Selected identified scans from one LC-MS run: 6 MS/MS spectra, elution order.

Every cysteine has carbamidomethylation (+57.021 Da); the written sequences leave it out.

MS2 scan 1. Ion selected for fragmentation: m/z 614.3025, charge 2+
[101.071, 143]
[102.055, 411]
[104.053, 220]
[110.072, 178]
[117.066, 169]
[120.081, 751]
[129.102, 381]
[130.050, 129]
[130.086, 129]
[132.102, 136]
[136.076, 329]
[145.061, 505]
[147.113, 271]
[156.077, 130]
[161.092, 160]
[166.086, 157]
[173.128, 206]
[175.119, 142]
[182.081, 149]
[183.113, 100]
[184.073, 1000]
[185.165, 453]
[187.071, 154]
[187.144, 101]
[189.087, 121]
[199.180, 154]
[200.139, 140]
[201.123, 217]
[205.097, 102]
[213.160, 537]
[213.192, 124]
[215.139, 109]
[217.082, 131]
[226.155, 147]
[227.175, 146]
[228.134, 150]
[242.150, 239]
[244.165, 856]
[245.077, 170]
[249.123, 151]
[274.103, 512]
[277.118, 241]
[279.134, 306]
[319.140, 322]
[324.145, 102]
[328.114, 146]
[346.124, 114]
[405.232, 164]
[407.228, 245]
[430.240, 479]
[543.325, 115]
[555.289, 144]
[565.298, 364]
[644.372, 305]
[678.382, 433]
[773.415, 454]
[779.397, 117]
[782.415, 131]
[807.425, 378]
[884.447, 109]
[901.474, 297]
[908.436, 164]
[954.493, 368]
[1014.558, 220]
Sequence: SGQ[Deamidated]FELSAYPK 90%
Precursor error: +6.9 ppm
Precursor neutral mass: 1226.590 Da
Interpreted peaks:
[101.071, 143] <unknown>
[102.055, 411] <immonium E>
[104.053, 220] <unknown>
[110.072, 178] <unknown>
[117.066, 169] <a2>
[120.081, 751] <immonium F>
[129.102, 381] <y1-18>
[130.050, 129] <unknown>
[130.086, 129] <y1-17>
[132.102, 136] <unknown>
[136.076, 329] <immonium Y>
[145.061, 505] <b2>
[147.113, 271] <y1>
[156.077, 130] <unknown>
[161.092, 160] <unknown>
[166.086, 157] <unknown>
[173.128, 206] <unknown>
[175.119, 142] <unknown>
[182.081, 149] <unknown>
[183.113, 100] <unknown>
[184.073, 1000] <unknown>
[185.165, 453] <unknown>
[187.071, 154] <unknown>
[187.144, 101] <unknown>
[189.087, 121] <unknown>
[199.180, 154] <unknown>
[200.139, 140] <unknown>
[201.123, 217] <unknown>
[205.097, 102] <unknown>
[213.160, 537] <unknown>
[213.192, 124] <unknown>
[215.139, 109] <unknown>
[217.082, 131] <unknown>
[226.155, 147] <y2-18>
[227.175, 146] <unknown>
[228.134, 150] <unknown>
[242.150, 239] <unknown>
[244.165, 856] <y2>
[245.077, 170] <unknown>
[249.123, 151] <unknown>
[274.103, 512] <b3>
[277.118, 241] <unknown>
[279.134, 306] <unknown>
[319.140, 322] <unknown>
[324.145, 102] <unknown>
[328.114, 146] <unknown>
[346.124, 114] <unknown>
[405.232, 164] <unknown>
[407.228, 245] <y3>
[430.240, 479] <unknown>
[543.325, 115] <unknown>
[555.289, 144] <unknown>
[565.298, 364] <y5>
[644.372, 305] <unknown>
[678.382, 433] <y6>
[773.415, 454] <unknown>
[779.397, 117] <unknown>
[782.415, 131] <unknown>
[807.425, 378] <y7>
[884.447, 109] <unknown>
[901.474, 297] <unknown>
[908.436, 164] <unknown>
[954.493, 368] <y8>
[1014.558, 220] <unknown>

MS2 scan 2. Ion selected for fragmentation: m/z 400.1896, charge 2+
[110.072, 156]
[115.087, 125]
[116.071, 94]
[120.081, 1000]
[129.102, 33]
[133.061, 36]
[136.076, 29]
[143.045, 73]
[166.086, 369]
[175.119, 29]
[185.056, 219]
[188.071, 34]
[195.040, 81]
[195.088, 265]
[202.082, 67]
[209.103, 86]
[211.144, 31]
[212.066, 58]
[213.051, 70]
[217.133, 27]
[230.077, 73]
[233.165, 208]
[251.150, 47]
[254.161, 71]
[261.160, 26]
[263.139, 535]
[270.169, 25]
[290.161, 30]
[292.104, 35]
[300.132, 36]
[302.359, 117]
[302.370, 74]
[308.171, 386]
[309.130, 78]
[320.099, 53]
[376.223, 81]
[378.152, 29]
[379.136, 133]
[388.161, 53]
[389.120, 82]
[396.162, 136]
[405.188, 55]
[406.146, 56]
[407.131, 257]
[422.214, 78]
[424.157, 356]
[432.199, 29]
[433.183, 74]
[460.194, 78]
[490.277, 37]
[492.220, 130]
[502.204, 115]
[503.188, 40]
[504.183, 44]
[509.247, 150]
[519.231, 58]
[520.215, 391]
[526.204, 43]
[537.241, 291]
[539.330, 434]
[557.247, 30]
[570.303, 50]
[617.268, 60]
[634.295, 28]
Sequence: DNGHLPF 90%
Precursor error: -1.8 ppm
Precursor neutral mass: 798.365 Da
Termini: one end was not made by the enzyme
Interpreted peaks:
[110.072, 156] <immonium H>
[115.087, 125] <unknown>
[116.071, 94] <unknown>
[120.081, 1000] <immonium F>
[129.102, 33] <unknown>
[133.061, 36] <unknown>
[136.076, 29] <unknown>
[143.045, 73] <unknown>
[166.086, 369] <y1>
[175.119, 29] <unknown>
[185.056, 219] <unknown>
[188.071, 34] <unknown>
[195.040, 81] <unknown>
[195.088, 265] <internal-GH>
[202.082, 67] <a2>
[209.103, 86] <unknown>
[211.144, 31] <internal-LP>
[212.066, 58] <b2-18>
[213.051, 70] <b2-17>
[217.133, 27] <unknown>
[230.077, 73] <b2>
[233.165, 208] <unknown>
[251.150, 47] <internal-HL>
[254.161, 71] <unknown>
[261.160, 26] <unknown>
[263.139, 535] <y2>
[270.169, 25] <unknown>
[290.161, 30] <unknown>
[292.104, 35] <unknown>
[300.132, 36] <unknown>
[302.359, 117] <unknown>
[302.370, 74] <unknown>
[308.171, 386] <internal-GHL>
[309.130, 78] <internal-NGH>
[320.099, 53] <unknown>
[376.223, 81] <y3>
[378.152, 29] <unknown>
[379.136, 133] <unknown>
[388.161, 53] <unknown>
[389.120, 82] <unknown>
[396.162, 136] <a4>
[405.188, 55] <unknown>
[406.146, 56] <b4-18>
[407.131, 257] <b4-17>
[422.214, 78] <internal-NGHL>
[424.157, 356] <b4>
[432.199, 29] <unknown>
[433.183, 74] <unknown>
[460.194, 78] <unknown>
[490.277, 37] <unknown>
[492.220, 130] <unknown>
[502.204, 115] <unknown>
[503.188, 40] <unknown>
[504.183, 44] <unknown>
[509.247, 150] <a5>
[519.231, 58] <b5-18>
[520.215, 391] <b5-17>
[526.204, 43] <unknown>
[537.241, 291] <b5>
[539.330, 434] <unknown>
[557.247, 30] <unknown>
[570.303, 50] <y5>
[617.268, 60] <b6-17>
[634.295, 28] <b6>

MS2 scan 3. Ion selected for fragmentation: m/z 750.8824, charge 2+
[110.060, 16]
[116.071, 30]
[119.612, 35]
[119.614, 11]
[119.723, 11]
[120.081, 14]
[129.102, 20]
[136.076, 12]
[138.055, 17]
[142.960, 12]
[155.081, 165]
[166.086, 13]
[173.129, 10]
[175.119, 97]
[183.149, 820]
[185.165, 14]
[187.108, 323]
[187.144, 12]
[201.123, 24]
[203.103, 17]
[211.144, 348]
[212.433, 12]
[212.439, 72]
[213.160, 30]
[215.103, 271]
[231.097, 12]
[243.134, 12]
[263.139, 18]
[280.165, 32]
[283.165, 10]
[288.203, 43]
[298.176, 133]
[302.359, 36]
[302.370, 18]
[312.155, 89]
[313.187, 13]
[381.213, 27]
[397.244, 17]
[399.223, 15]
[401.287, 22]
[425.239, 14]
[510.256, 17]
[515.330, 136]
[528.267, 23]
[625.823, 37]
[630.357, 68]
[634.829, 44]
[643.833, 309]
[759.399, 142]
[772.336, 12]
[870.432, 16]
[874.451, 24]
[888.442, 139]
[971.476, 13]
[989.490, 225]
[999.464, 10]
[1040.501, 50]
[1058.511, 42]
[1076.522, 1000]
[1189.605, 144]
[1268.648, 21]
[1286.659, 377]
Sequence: AE[Methyl]PISTEEDNLIR 90%
Precursor error: +2.3 ppm
Precursor neutral mass: 1499.750 Da
Interpreted peaks:
[110.060, 16] <unknown>
[116.071, 30] <unknown>
[119.612, 35] <unknown>
[119.614, 11] <unknown>
[119.723, 11] <unknown>
[120.081, 14] <unknown>
[129.102, 20] <unknown>
[136.076, 12] <unknown>
[138.055, 17] <unknown>
[142.960, 12] <unknown>
[155.081, 165] <unknown>
[166.086, 13] <unknown>
[173.129, 10] <internal-IS-28>
[175.119, 97] <y1>
[183.149, 820] <internal-PI-28>
[185.165, 14] <unknown>
[187.108, 323] <a2>
[187.144, 12] <unknown>
[201.123, 24] <internal-IS>
[203.103, 17] <internal-TE-28>
[211.144, 348] <internal-PI>
[212.433, 12] <unknown>
[212.439, 72] <unknown>
[213.160, 30] <unknown>
[215.103, 271] <b2>
[231.097, 12] <internal-TE>
[243.134, 12] <unknown>
[263.139, 18] <unknown>
[280.165, 32] <internal-PIS-18>
[283.165, 10] <unknown>
[288.203, 43] <y2>
[298.176, 133] <internal-PIS>
[302.359, 36] <unknown>
[302.370, 18] <unknown>
[312.155, 89] <b3>
[313.187, 13] <unknown>
[381.213, 27] <unknown>
[397.244, 17] <a4>
[399.223, 15] <internal-PIST>
[401.287, 22] <y3>
[425.239, 14] <b4>
[510.256, 17] <unknown>
[515.330, 136] <y4>
[528.267, 23] <internal-PISTE>
[625.823, 37] <unknown>
[630.357, 68] <y5>
[634.829, 44] <y11-18^2>
[643.833, 309] <y11^2>
[759.399, 142] <y6>
[772.336, 12] <unknown>
[870.432, 16] <y7-18>
[874.451, 24] <unknown>
[888.442, 139] <y7>
[971.476, 13] <y8-18>
[989.490, 225] <y8>
[999.464, 10] <unknown>
[1040.501, 50] <unknown>
[1058.511, 42] <y9-18>
[1076.522, 1000] <y9>
[1189.605, 144] <y10>
[1268.648, 21] <y11-18>
[1286.659, 377] <y11>

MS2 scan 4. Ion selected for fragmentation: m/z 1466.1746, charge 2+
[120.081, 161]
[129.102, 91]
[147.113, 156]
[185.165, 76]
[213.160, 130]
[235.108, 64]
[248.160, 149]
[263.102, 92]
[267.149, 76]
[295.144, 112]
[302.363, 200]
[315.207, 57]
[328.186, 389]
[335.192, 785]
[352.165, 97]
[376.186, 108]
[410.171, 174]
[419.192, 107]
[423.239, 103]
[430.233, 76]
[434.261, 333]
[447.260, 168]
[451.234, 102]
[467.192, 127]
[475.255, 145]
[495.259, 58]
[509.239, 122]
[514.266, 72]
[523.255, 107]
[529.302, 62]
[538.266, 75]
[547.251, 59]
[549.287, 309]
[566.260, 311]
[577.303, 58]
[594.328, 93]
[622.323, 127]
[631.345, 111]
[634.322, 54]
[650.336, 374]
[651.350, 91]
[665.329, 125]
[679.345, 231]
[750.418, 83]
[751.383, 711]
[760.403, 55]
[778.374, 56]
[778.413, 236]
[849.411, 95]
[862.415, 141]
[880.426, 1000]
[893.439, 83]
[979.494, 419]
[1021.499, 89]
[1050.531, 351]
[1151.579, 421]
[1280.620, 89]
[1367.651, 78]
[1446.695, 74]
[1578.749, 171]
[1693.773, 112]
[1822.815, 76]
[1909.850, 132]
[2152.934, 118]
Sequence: VLDFFGVDQSEDNPSETAVETTDVSTK selected as M+1 99%
Precursor neutral mass: 2930.335 Da (M+1 peak)
Interpreted peaks:
[120.081, 161] <immonium F>
[129.102, 91] <y1-18>
[147.113, 156] <y1>
[185.165, 76] <a2>
[213.160, 130] <b2>
[235.108, 64] <internal-DF-28>
[248.160, 149] <y2>
[263.102, 92] <internal-DF>
[267.149, 76] <internal-FF-28>
[295.144, 112] <internal-FF>
[302.363, 200] <unknown>
[315.207, 57] <unknown>
[328.186, 389] <b3>
[335.192, 785] <y3>
[352.165, 97] <internal-FFG>
[376.186, 108] <internal-LDF>
[410.171, 174] <internal-DFF>
[419.192, 107] <internal-FGVD>
[423.239, 103] <unknown>
[430.233, 76] <unknown>
[434.261, 333] <y4>
[447.260, 168] <a4>
[451.234, 102] <internal-FFGV>
[467.192, 127] <internal-DFFG>
[475.255, 145] <b4>
[495.259, 58] <unknown>
[509.239, 122] <unknown>
[514.266, 72] <unknown>
[523.255, 107] <internal-LDFF>
[529.302, 62] <unknown>
[538.266, 75] <unknown>
[547.251, 59] <unknown>
[549.287, 309] <y5>
[566.260, 311] <unknown>
[577.303, 58] <unknown>
[594.328, 93] <a5>
[622.323, 127] <b5>
[631.345, 111] <unknown>
[634.322, 54] <unknown>
[650.336, 374] <y6>
[651.350, 91] <a6>
[665.329, 125] <unknown>
[679.345, 231] <b6>
[750.418, 83] <a7>
[751.383, 711] <y7>
[760.403, 55] <b7-18>
[778.374, 56] <unknown>
[778.413, 236] <b7>
[849.411, 95] <unknown>
[862.415, 141] <y8-18>
[880.426, 1000] <y8>
[893.439, 83] <b8>
[979.494, 419] <y9>
[1021.499, 89] <b9>
[1050.531, 351] <y10>
[1151.579, 421] <y11>
[1280.620, 89] <y12>
[1367.651, 78] <y13>
[1446.695, 74] <y14-18>
[1578.749, 171] <y15>
[1693.773, 112] <y16>
[1822.815, 76] <y17>
[1909.850, 132] <y18>
[2152.934, 118] <y20>

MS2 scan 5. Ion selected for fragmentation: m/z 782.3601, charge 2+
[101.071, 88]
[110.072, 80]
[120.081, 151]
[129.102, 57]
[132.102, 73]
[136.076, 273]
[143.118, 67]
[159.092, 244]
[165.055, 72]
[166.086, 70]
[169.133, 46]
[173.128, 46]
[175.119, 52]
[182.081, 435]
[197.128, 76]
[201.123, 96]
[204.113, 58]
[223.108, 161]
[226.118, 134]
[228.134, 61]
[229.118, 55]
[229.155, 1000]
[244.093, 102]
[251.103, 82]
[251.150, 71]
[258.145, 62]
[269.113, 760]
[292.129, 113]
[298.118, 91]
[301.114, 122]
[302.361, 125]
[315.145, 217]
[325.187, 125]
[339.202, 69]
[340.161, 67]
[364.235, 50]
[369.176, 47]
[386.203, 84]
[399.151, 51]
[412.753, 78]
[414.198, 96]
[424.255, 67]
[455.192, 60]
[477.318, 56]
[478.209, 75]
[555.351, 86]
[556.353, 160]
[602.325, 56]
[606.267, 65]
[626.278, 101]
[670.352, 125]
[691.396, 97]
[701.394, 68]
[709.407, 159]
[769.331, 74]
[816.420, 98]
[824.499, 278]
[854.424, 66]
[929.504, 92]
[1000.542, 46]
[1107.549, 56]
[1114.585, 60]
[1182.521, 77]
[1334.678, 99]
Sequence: WQYQYLDQGISY 99%
Precursor error: +1.0 ppm
Precursor neutral mass: 1562.706 Da
Termini: one end was not made by the enzyme
Interpreted peaks:
[101.071, 88] <immonium Q>
[110.072, 80] <unknown>
[120.081, 151] <unknown>
[129.102, 57] <unknown>
[132.102, 73] <unknown>
[136.076, 273] <immonium Y>
[143.118, 67] <unknown>
[159.092, 244] <immonium W>
[165.055, 72] <unknown>
[166.086, 70] <unknown>
[169.133, 46] <unknown>
[173.128, 46] <unknown>
[175.119, 52] <unknown>
[182.081, 435] <y1>
[197.128, 76] <unknown>
[201.123, 96] <unknown>
[204.113, 58] <unknown>
[223.108, 161] <unknown>
[226.118, 134] <unknown>
[228.134, 61] <unknown>
[229.118, 55] <unknown>
[229.155, 1000] <unknown>
[244.093, 102] <unknown>
[251.103, 82] <y2-18>
[251.150, 71] <unknown>
[258.145, 62] <internal-GIS>
[269.113, 760] <y2>
[292.129, 113] <unknown>
[298.118, 91] <b2-17>
[301.114, 122] <internal-DQG>
[302.361, 125] <unknown>
[315.145, 217] <b2>
[325.187, 125] <unknown>
[339.202, 69] <unknown>
[340.161, 67] <unknown>
[364.235, 50] <unknown>
[369.176, 47] <unknown>
[386.203, 84] <internal-QGIS>
[399.151, 51] <unknown>
[412.753, 78] <unknown>
[414.198, 96] <internal-LDQG>
[424.255, 67] <unknown>
[455.192, 60] <internal-YQY>
[477.318, 56] <unknown>
[478.209, 75] <b3>
[555.351, 86] <unknown>
[556.353, 160] <unknown>
[602.325, 56] <unknown>
[606.267, 65] <b4>
[626.278, 101] <unknown>
[670.352, 125] <unknown>
[691.396, 97] <unknown>
[701.394, 68] <unknown>
[709.407, 159] <unknown>
[769.331, 74] <b5>
[816.420, 98] <unknown>
[824.499, 278] <unknown>
[854.424, 66] <unknown>
[929.504, 92] <unknown>
[1000.542, 46] <unknown>
[1107.549, 56] <unknown>
[1114.585, 60] <unknown>
[1182.521, 77] <b9>
[1334.678, 99] <unknown>

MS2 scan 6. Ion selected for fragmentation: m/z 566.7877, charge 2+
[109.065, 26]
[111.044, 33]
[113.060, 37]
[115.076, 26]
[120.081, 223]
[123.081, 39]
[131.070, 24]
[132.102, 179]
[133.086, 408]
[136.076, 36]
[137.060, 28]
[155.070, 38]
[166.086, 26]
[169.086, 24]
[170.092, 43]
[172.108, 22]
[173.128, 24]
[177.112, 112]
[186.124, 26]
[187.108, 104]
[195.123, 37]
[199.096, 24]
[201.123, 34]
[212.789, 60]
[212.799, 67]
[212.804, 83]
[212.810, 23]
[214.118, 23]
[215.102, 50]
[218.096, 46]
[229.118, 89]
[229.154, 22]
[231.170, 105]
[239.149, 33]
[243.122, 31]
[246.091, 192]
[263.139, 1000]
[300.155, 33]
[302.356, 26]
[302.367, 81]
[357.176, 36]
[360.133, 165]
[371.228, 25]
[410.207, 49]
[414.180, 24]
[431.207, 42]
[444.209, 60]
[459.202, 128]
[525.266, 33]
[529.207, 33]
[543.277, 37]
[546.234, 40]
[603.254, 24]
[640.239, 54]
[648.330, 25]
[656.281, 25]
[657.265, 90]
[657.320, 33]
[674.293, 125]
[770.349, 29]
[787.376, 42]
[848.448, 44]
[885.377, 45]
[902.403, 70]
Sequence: NMNVSGALDVL 99%
Precursor error: +1.3 ppm
Precursor neutral mass: 1131.561 Da
Termini: one end was not made by the enzyme
Interpreted peaks:
[109.065, 26] <unknown>
[111.044, 33] <unknown>
[113.060, 37] <unknown>
[115.076, 26] <unknown>
[120.081, 223] <unknown>
[123.081, 39] <unknown>
[131.070, 24] <unknown>
[132.102, 179] <y1>
[133.086, 408] <unknown>
[136.076, 36] <unknown>
[137.060, 28] <unknown>
[155.070, 38] <unknown>
[166.086, 26] <unknown>
[169.086, 24] <unknown>
[170.092, 43] <unknown>
[172.108, 22] <unknown>
[173.128, 24] <unknown>
[177.112, 112] <unknown>
[186.124, 26] <unknown>
[187.108, 104] <unknown>
[195.123, 37] <unknown>
[199.096, 24] <unknown>
[201.123, 34] <unknown>
[212.789, 60] <unknown>
[212.799, 67] <unknown>
[212.804, 83] <unknown>
[212.810, 23] <unknown>
[214.118, 23] <unknown>
[215.102, 50] <unknown>
[218.096, 46] <a2>
[229.118, 89] <unknown>
[229.154, 22] <unknown>
[231.170, 105] <y2>
[239.149, 33] <unknown>
[243.122, 31] <unknown>
[246.091, 192] <b2>
[263.139, 1000] <unknown>
[300.155, 33] <internal-ALD>
[302.356, 26] <unknown>
[302.367, 81] <unknown>
[357.176, 36] <internal-GALD>
[360.133, 165] <b3>
[371.228, 25] <unknown>
[410.207, 49] <unknown>
[414.180, 24] <unknown>
[431.207, 42] <a4>
[444.209, 60] <unknown>
[459.202, 128] <b4>
[525.266, 33] <unknown>
[529.207, 33] <b5-17>
[543.277, 37] <unknown>
[546.234, 40] <b5>
[603.254, 24] <b6>
[640.239, 54] <unknown>
[648.330, 25] <unknown>
[656.281, 25] <b7-18>
[657.265, 90] <b7-17>
[657.320, 33] <unknown>
[674.293, 125] <b7>
[770.349, 29] <b8-17>
[787.376, 42] <b8>
[848.448, 44] <unknown>
[885.377, 45] <b9-17>
[902.403, 70] <b9>

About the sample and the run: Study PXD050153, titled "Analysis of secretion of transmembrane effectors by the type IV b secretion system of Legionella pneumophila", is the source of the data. The biological material was derived from Legionella pneumophila. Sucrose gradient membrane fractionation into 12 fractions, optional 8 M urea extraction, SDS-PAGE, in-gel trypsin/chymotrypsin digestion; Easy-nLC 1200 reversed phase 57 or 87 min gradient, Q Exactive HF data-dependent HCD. The proteins were cleaved with trypsin. Which fragmentation method? HCD.